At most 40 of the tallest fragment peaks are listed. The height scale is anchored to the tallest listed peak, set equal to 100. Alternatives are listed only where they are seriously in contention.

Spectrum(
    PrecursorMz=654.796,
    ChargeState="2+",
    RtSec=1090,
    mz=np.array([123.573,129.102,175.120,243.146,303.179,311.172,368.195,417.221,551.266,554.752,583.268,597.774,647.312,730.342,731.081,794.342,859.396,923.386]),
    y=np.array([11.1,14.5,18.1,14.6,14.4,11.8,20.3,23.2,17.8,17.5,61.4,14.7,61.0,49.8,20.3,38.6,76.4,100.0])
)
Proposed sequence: (ac)-TK(gg)EM(ox)TENQR (confident)
Theoretical neutral mass: 1307.5776 Da | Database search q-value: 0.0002 | Protein: Macrophage scavenger receptor types I and II (Msr1, P30204) | Residues: 2-10 | Measured neutral mass: 1307.577 Da
Labelled peaks: 175.120 y1 | 303.179 y2 | 368.195 b2-H2O | 417.221 y3 | 551.266 y8-CH4SO++ | 583.268 y8++ | 647.312 y5 | 794.342 y6 | 859.396 y7-CH4SO | 923.386 y7

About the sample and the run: The sample was sourced from Mus musculus. Sample conditions: material: macrophages; treatment: interleukin-4; extract: K-ε-GG ubiquitin remnant peptide enrichment. Digestion was done with trypsin. Mass spectrometer: Q Exactive. Fragmentation method: HCD.